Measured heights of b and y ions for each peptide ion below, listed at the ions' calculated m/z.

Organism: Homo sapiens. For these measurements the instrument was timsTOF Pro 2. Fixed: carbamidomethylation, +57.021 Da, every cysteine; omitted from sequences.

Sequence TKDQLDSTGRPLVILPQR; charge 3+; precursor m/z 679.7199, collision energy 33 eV
345.18 3 b3
400.23 6 y3
473.24 16 b4
546.36 44 y9++
551.78 33 b10++
574.87 80 y10++
586.32 51 b5
600.30 31 b11++
625.39 24 y11++
626.40 27 y5
668.91 86 y12++
701.35 31 b6
725.47 44 y6
726.42 47 y13++
782.96 43 y14++
788.38 49 b7
838.55 40 y7
846.99 36 y15++
904.50 100 y16++
935.60 32 y8

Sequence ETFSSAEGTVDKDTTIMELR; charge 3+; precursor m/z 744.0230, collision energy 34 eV
288.20 44 y2
331.19 72 y5++
378.17 28 b3
417.25 52 y3
465.20 38 b4
548.29 54 y4
553.80 74 y9++
611.31 31 y10++
661.37 56 y5
711.37 50 y12++
739.88 38 y13++
762.42 49 y6
785.35 19 b15++
804.40 51 y14++
839.92 86 y15++
863.47 24 y7
883.44 58 y16++
926.95 51 y17++
978.49 23 y8
1000.49 100 y18++
1009.45 28 b10
1051.01 30 y19++
1221.61 30 y10

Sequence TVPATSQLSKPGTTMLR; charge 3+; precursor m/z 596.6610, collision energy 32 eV
388.21 31 y7++
419.24 37 y3
452.26 44 y8++
470.26 46 b5
495.77 48 y9++
520.29 28 y4
616.34 47 y11++
621.34 32 y5
659.86 38 y12++
678.36 38 y6
685.35 34 b7
685.37 28 b14++
710.38 55 y13++
745.90 53 y14++
775.41 91 y7
794.43 100 y15++
990.54 23 y9
1103.62 19 y10
1231.68 42 y11

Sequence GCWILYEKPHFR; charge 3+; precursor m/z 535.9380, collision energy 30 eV
404.14 21 b3
407.22 28 y6++
459.25 14 y3
488.75 33 y7++
517.22 11 b4
545.30 60 y8++
556.30 100 y4
601.84 26 y9++
630.31 18 b5
684.39 28 y5
694.88 16 y10++
813.44 19 y6
976.50 13 y7
1089.58 17 y8
1202.67 14 y9

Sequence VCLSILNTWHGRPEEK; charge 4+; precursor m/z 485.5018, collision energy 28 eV
260.11 45 b2
358.19 24 y6++
373.19 42 b3
426.72 45 y7++
460.22 30 b4
502.25 41 y4
570.28 41 y9++
573.31 18 b5
627.30 69 y10++
658.35 24 y5
683.85 100 y11++
715.37 51 y6
740.39 39 y12++
783.90 75 y13++
852.43 54 y7
1038.51 15 y8
1139.56 16 y9
1366.69 19 y11

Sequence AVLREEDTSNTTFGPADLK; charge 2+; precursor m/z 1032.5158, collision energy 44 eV
600.34 67 y6
747.40 85 y7
813.41 100 b7
848.45 56 y8
1464.70 54 b13

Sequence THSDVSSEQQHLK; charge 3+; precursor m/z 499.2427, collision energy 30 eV
441.17 58 b4
486.21 100 b9++
525.31 50 y4
528.28 67 y9++
540.24 82 b5
618.77 92 b11++
627.27 58 b6
653.37 47 y5
714.31 78 b7
782.42 61 y6
869.45 53 y7

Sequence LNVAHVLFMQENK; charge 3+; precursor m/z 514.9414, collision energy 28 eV
261.16 34 y2
513.28 41 b9++
518.26 55 y4
535.30 49 b5
573.29 61 y9++
608.81 6 y10++
634.37 66 b6
649.30 37 y5
658.34 100 y11++
715.37 64 y12++
747.45 58 b7
796.37 27 y6
894.52 30 b8
909.45 40 y7
1008.52 40 y8

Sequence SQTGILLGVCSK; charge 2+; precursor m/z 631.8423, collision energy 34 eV
216.10 38 b2
317.15 23 b3
374.17 36 b4
394.18 46 y3
487.25 25 b5
493.24 33 y4
550.27 60 y5
663.35 100 y6
713.42 23 b7
770.44 10 b8
776.43 66 y7
889.52 35 y8
946.54 43 y9
1047.59 28 y10

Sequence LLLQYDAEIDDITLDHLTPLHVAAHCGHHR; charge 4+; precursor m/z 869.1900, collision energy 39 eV
227.18 98 b2
340.26 64 b3
468.32 63 b4
506.26 35 y4
591.28 57 y10++
631.38 39 b5
666.29 83 y5
746.41 62 b6
746.87 90 y13++
803.35 25 y6
803.41 79 y14++
871.94 91 y15++
929.46 51 y16++
945.42 38 y8
986.00 100 y17++
1036.52 49 y18++
1208.09 81 y21++
1265.17 54 b22++

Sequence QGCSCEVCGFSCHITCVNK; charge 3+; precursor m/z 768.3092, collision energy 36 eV
261.16 76 y2
520.25 82 y4
661.80 70 y11++
741.82 82 y12++
821.29 72 b7
855.87 100 y14++
871.45 82 y7
1059.42 90 y17++
1118.51 34 y9

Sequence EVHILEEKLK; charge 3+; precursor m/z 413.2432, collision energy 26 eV
366.18 100 b3
388.29 14 y3
479.26 67 b4
517.33 44 y4
592.35 54 b5
646.38 57 y5
721.39 31 b6
759.46 79 y6

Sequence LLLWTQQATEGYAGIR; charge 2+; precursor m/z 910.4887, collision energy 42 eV
340.26 100 b3
345.22 71 y3
526.34 55 b4
755.45 57 b6
765.39 31 y7
866.44 47 y8
937.47 32 y9
954.54 44 b8
1065.53 59 y10
1193.59 29 y11
1294.64 14 y12